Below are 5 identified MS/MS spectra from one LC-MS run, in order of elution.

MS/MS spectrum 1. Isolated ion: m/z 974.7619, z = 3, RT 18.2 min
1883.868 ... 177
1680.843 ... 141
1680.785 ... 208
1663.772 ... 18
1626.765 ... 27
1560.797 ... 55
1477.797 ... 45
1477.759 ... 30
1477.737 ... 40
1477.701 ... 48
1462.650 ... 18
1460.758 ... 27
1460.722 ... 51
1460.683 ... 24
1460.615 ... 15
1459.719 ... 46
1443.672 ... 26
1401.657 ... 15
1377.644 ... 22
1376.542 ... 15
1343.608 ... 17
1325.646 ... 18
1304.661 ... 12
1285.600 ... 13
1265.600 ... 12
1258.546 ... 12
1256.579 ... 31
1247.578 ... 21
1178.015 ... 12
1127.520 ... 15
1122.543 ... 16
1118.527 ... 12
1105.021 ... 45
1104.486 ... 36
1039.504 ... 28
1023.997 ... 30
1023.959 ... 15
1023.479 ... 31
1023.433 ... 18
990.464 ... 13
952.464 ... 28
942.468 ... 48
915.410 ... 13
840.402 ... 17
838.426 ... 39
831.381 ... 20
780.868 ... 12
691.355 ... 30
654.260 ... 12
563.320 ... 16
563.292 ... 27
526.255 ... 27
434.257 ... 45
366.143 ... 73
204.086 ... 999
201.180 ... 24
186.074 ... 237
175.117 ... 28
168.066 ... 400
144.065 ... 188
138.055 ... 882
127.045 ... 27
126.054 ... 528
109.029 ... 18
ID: [iTRAQ8plex]-EEQFNSTYR plus an N-glycan near 1445 Da; its composition is open
Estimated probability: 0.90
Annotation:
1883.868 ... 177 "Y2"
1680.843 ... 141 "none"
1680.785 ... 208 "Y1"
1663.772 ... 18 "none"
1626.765 ... 27 "none"
1560.797 ... 55 "none"
1477.797 ... 45 "none"
1477.759 ... 30 "none"
1477.737 ... 40 "Y0"
1477.701 ... 48 "none"
1462.650 ... 18 "none"
1460.758 ... 27 "none"
1460.722 ... 51 "none"
1460.683 ... 24 "none"
1460.615 ... 15 "none"
1459.719 ... 46 "none"
1443.672 ... 26 "none"
1401.657 ... 15 "none"
1377.644 ... 22 "none"
1376.542 ... 15 "none"
1343.608 ... 17 "none"
1325.646 ... 18 "none"
1304.661 ... 12 "none"
1285.600 ... 13 "b8-H2O"
1265.600 ... 12 "none"
1258.546 ... 12 "none"
1256.579 ... 31 "none"
1247.578 ... 21 "none"
1178.015 ... 12 "none"
1127.520 ... 15 "none"
1122.543 ... 16 "b7-H2O"
1118.527 ... 12 "none"
1105.021 ... 45 "none"
1104.486 ... 36 "Y4++"
1039.504 ... 28 "b6"
1023.997 ... 30 "none"
1023.959 ... 15 "none"
1023.479 ... 31 "Y3++"
1023.433 ... 18 "none"
990.464 ... 13 "none"
952.464 ... 28 "b5"
942.468 ... 48 "none"
915.410 ... 13 "none"
840.402 ... 17 "none"
838.426 ... 39 "b4"
831.381 ... 20 "none"
780.868 ... 12 "none"
691.355 ... 30 "b3"
654.260 ... 12 "none"
563.320 ... 16 "none"
563.292 ... 27 "b2"
526.255 ... 27 "y4"
434.257 ... 45 "b1"
366.143 ... 73 "HexHexNAc"
204.086 ... 999 "HexNAc"
201.180 ... 24 "none"
186.074 ... 237 "HexNAc-H2O"
175.117 ... 28 "y1"
168.066 ... 400 "HexNAc-2H2O"
144.065 ... 188 "HexNAc fragment"
138.055 ... 882 "HexNAc fragment"
127.045 ... 27 "none"
126.054 ... 528 "none"
109.029 ... 18 "none"

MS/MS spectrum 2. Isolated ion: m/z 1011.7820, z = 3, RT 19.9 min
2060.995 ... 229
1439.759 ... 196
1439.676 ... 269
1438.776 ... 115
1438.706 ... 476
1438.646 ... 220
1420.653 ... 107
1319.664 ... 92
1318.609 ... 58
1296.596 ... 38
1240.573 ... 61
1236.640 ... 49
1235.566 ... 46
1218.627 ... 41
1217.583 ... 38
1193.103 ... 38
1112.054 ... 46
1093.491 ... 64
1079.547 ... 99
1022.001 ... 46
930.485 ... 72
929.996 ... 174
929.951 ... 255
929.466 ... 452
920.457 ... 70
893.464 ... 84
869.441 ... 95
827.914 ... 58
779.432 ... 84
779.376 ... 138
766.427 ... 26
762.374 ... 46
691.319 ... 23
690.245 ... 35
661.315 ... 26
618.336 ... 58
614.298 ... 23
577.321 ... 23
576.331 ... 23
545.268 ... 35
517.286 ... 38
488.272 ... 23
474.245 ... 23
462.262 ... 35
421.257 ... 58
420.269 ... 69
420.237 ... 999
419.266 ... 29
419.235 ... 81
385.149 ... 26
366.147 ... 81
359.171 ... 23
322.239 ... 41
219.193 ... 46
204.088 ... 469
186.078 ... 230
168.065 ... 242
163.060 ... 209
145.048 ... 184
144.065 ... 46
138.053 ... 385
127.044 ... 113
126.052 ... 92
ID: [iTRAQ8plex]-DPTFQADNSSLR plus an N-glycan near 1378 Da; its composition is open
Estimated probability: 0.90
Annotation:
2060.995 ... 229 "Y2"
1439.759 ... 196 "none"
1439.676 ... 269 "none"
1438.776 ... 115 "none"
1438.706 ... 476 "none"
1438.646 ... 220 "none"
1420.653 ... 107 "none"
1319.664 ... 92 "none"
1318.609 ... 58 "none"
1296.596 ... 38 "none"
1240.573 ... 61 "none"
1236.640 ... 49 "none"
1235.566 ... 46 "none"
1218.627 ... 41 "none"
1217.583 ... 38 "y11-H2O"
1193.103 ... 38 "none"
1112.054 ... 46 "none"
1093.491 ... 64 "none"
1079.547 ... 99 "b7"
1022.001 ... 46 "none"
930.485 ... 72 "none"
929.996 ... 174 "none"
929.951 ... 255 "none"
929.466 ... 452 "Y1++"
920.457 ... 70 "none"
893.464 ... 84 "b5"
869.441 ... 95 "none"
827.914 ... 58 "Y0++"
779.432 ... 84 "none"
779.376 ... 138 "none"
766.427 ... 26 "none"
762.374 ... 46 "y7"
691.319 ... 23 "none"
690.245 ... 35 "none"
661.315 ... 26 "none"
618.336 ... 58 "b3"
614.298 ... 23 "none"
577.321 ... 23 "none"
576.331 ... 23 "none"
545.268 ... 35 "int. PTFQA"
517.286 ... 38 "b2"
488.272 ... 23 "none"
474.245 ... 23 "none"
462.262 ... 35 "y4"
421.257 ... 58 "none"
420.269 ... 69 "none"
420.237 ... 999 "b1"
419.266 ... 29 "none"
419.235 ... 81 "none"
385.149 ... 26 "none"
366.147 ... 81 "HexHexNAc"
359.171 ... 23 "none"
322.239 ... 41 "none"
219.193 ... 46 "none"
204.088 ... 469 "HexNAc"
186.078 ... 230 "HexNAc-H2O"
168.065 ... 242 "HexNAc-2H2O"
163.060 ... 209 "none"
145.048 ... 184 "none"
144.065 ... 46 "HexNAc fragment"
138.053 ... 385 "HexNAc fragment"
127.044 ... 113 "none"
126.052 ... 92 "none"

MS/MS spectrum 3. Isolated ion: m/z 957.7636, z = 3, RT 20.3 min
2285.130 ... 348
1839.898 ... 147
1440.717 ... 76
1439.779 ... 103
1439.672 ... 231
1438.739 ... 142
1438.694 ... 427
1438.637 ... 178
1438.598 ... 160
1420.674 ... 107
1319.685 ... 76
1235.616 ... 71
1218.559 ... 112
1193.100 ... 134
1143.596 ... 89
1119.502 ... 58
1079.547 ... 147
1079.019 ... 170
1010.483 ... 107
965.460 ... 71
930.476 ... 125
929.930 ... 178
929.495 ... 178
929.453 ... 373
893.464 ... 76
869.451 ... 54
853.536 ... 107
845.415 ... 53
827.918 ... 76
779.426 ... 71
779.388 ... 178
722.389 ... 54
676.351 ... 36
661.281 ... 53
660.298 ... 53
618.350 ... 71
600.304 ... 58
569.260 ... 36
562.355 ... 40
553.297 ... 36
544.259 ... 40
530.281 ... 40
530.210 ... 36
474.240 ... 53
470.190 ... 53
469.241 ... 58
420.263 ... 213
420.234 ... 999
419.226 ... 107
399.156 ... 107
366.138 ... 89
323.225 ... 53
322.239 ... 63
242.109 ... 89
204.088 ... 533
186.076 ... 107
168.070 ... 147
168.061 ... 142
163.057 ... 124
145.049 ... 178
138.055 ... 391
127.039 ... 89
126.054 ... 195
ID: [iTRAQ8plex]-DPTFQADN[Glycan:HexNAc2Hex5]SSLR
Estimated probability: 0.90
Protein match: Lysosome-associated membrane glycoprotein 1 (LAMP1, A0ABI8A9Y9); Taxon: Felis catus
Annotation:
2285.130 ... 348 "none"
1839.898 ... 147 "none"
1440.717 ... 76 "none"
1439.779 ... 103 "none"
1439.672 ... 231 "none"
1438.739 ... 142 "none"
1438.694 ... 427 "none"
1438.637 ... 178 "none"
1438.598 ... 160 "none"
1420.674 ... 107 "none"
1319.685 ... 76 "none"
1235.616 ... 71 "y11"
1218.559 ... 112 "y11-NH3"
1193.100 ... 134 "none"
1143.596 ... 89 "none"
1119.502 ... 58 "none"
1079.547 ... 147 "b7"
1079.019 ... 170 "none"
1010.483 ... 107 "none"
965.460 ... 71 "none"
930.476 ... 125 "none"
929.930 ... 178 "none"
929.495 ... 178 "none"
929.453 ... 373 "Y1++"
893.464 ... 76 "b5"
869.451 ... 54 "none"
853.536 ... 107 "none"
845.415 ... 53 "none"
827.918 ... 76 "Y0++"
779.426 ... 71 "none"
779.388 ... 178 "none"
722.389 ... 54 "none"
676.351 ... 36 "none"
661.281 ... 53 "none"
660.298 ... 53 "none"
618.350 ... 71 "b3"
600.304 ... 58 "none"
569.260 ... 36 "none"
562.355 ... 40 "none"
553.297 ... 36 "none"
544.259 ... 40 "none"
530.281 ... 40 "none"
530.210 ... 36 "none"
474.240 ... 53 "int. PTFQ"
470.190 ... 53 "none"
469.241 ... 58 "none"
420.263 ... 213 "none"
420.234 ... 999 "b1"
419.226 ... 107 "none"
399.156 ... 107 "none"
366.138 ... 89 "HexHexNAc"
323.225 ... 53 "none"
322.239 ... 63 "none"
242.109 ... 89 "none"
204.088 ... 533 "HexNAc"
186.076 ... 107 "HexNAc-H2O"
168.070 ... 147 "none"
168.061 ... 142 "none"
163.057 ... 124 "none"
145.049 ... 178 "none"
138.055 ... 391 "HexNAc fragment"
127.039 ... 89 "none"
126.054 ... 195 "none"

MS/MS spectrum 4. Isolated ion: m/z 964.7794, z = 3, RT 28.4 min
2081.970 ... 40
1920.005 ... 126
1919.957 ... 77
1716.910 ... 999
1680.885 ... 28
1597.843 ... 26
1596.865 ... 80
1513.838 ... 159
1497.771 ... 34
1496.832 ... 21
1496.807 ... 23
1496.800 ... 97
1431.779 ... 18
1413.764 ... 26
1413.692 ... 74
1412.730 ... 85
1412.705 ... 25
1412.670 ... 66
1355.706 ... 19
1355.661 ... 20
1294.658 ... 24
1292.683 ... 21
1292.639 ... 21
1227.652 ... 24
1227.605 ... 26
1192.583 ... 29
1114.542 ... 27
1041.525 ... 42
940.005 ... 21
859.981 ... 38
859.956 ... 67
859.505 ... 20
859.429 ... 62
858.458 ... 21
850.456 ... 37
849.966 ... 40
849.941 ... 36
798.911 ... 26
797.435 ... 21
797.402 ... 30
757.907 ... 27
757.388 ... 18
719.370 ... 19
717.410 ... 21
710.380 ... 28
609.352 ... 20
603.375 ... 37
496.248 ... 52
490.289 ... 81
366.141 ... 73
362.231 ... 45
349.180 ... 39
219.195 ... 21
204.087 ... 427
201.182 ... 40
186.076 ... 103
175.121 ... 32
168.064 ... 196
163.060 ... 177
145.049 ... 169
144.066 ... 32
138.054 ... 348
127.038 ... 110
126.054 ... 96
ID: [iTRAQ8plex]-GQLNSTLFSSR carrying about 1378 Da of N-glycan of unsettled composition
Estimated probability: 0.90
Annotation:
2081.970 ... 40 "none"
1920.005 ... 126 "Y2"
1919.957 ... 77 "none"
1716.910 ... 999 "Y1"
1680.885 ... 28 "none"
1597.843 ... 26 "none"
1596.865 ... 80 "none"
1513.838 ... 159 "Y0"
1497.771 ... 34 "none"
1496.832 ... 21 "none"
1496.807 ... 23 "none"
1496.800 ... 97 "none"
1431.779 ... 18 "none"
1413.764 ... 26 "none"
1413.692 ... 74 "none"
1412.730 ... 85 "none"
1412.705 ... 25 "none"
1412.670 ... 66 "none"
1355.706 ... 19 "none"
1355.661 ... 20 "none"
1294.658 ... 24 "none"
1292.683 ... 21 "none"
1292.639 ... 21 "none"
1227.652 ... 24 "none"
1227.605 ... 26 "none"
1192.583 ... 29 "none"
1114.542 ... 27 "none"
1041.525 ... 42 "Y3++"
940.005 ... 21 "none"
859.981 ... 38 "none"
859.956 ... 67 "none"
859.505 ... 20 "none"
859.429 ... 62 "none"
858.458 ... 21 "none"
850.456 ... 37 "none"
849.966 ... 40 "none"
849.941 ... 36 "none"
798.911 ... 26 "none"
797.435 ... 21 "none"
797.402 ... 30 "y7"
757.907 ... 27 "none"
757.388 ... 18 "none"
719.370 ... 19 "none"
717.410 ... 21 "b4"
710.380 ... 28 "y6"
609.352 ... 20 "none"
603.375 ... 37 "b3"
496.248 ... 52 "y4"
490.289 ... 81 "b2"
366.141 ... 73 "HexHexNAc"
362.231 ... 45 "b1"
349.180 ... 39 "y3"
219.195 ... 21 "none"
204.087 ... 427 "HexNAc"
201.182 ... 40 "none"
186.076 ... 103 "HexNAc-H2O"
175.121 ... 32 "y1"
168.064 ... 196 "HexNAc-2H2O"
163.060 ... 177 "none"
145.049 ... 169 "none"
144.066 ... 32 "HexNAc fragment"
138.054 ... 348 "HexNAc fragment"
127.038 ... 110 "none"
126.054 ... 96 "none"

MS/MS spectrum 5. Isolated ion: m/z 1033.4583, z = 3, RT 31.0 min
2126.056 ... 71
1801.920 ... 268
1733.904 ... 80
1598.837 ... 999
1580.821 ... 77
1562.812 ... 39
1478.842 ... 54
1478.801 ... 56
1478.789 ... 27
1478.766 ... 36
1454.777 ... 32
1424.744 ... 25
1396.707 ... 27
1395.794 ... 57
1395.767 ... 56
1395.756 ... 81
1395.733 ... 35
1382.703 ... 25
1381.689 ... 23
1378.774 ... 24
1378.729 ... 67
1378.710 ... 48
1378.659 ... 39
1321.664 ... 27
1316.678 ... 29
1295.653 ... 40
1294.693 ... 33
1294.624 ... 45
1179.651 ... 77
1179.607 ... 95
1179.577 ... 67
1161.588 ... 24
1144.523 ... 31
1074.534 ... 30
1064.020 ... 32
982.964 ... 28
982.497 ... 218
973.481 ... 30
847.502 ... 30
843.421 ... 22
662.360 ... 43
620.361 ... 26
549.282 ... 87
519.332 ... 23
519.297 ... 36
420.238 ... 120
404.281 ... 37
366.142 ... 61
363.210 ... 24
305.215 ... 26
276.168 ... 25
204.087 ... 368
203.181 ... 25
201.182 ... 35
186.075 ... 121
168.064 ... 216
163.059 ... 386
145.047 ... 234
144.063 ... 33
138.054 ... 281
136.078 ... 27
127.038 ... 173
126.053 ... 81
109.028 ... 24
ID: [iTRAQ8plex]-DSLNISWTR plus an N-glycan near 1703 Da; its composition is open
Estimated probability: 0.90
Annotation:
2126.056 ... 71 "Y4"
1801.920 ... 268 "Y2"
1733.904 ... 80 "none"
1598.837 ... 999 "Y1"
1580.821 ... 77 "none"
1562.812 ... 39 "none"
1478.842 ... 54 "none"
1478.801 ... 56 "none"
1478.789 ... 27 "none"
1478.766 ... 36 "none"
1454.777 ... 32 "none"
1424.744 ... 25 "none"
1396.707 ... 27 "none"
1395.794 ... 57 "none"
1395.767 ... 56 "none"
1395.756 ... 81 "Y0"
1395.733 ... 35 "none"
1382.703 ... 25 "none"
1381.689 ... 23 "none"
1378.774 ... 24 "none"
1378.729 ... 67 "none"
1378.710 ... 48 "none"
1378.659 ... 39 "none"
1321.664 ... 27 "none"
1316.678 ... 29 "none"
1295.653 ... 40 "none"
1294.693 ... 33 "none"
1294.624 ... 45 "none"
1179.651 ... 77 "none"
1179.607 ... 95 "none"
1179.577 ... 67 "none"
1161.588 ... 24 "none"
1144.523 ... 31 "Y5++"
1074.534 ... 30 "none"
1064.020 ... 32 "none"
982.964 ... 28 "none"
982.497 ... 218 "Y3++"
973.481 ... 30 "none"
847.502 ... 30 "none"
843.421 ... 22 "none"
662.360 ... 43 "y5"
620.361 ... 26 "b3"
549.282 ... 87 "y4"
519.332 ... 23 "none"
519.297 ... 36 "none"
420.238 ... 120 "b1"
404.281 ... 37 "none"
366.142 ... 61 "HexHexNAc"
363.210 ... 24 "none"
305.215 ... 26 "cleaved tag"
276.168 ... 25 "y2"
204.087 ... 368 "HexNAc"
203.181 ... 25 "none"
201.182 ... 35 "none"
186.075 ... 121 "HexNAc-H2O"
168.064 ... 216 "HexNAc-2H2O"
163.059 ... 386 "none"
145.047 ... 234 "none"
144.063 ... 33 "HexNAc fragment"
138.054 ... 281 "HexNAc fragment"
136.078 ... 27 "none"
127.038 ... 173 "none"
126.053 ... 81 "none"
109.028 ... 24 "none"

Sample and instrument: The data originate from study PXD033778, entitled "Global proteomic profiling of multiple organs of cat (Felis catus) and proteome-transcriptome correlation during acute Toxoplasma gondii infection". Sample: Felis catus. Tissue lysed in urea/thiourea, trypsin digestion, 8-plex iTRAQ labelling, SCX into 20 fractions, nanoLC on C18, TripleTOF 5600 data-dependent acquisition. Enzyme used for proteolysis: trypsin. Spectra were acquired on TripleTOF 5600.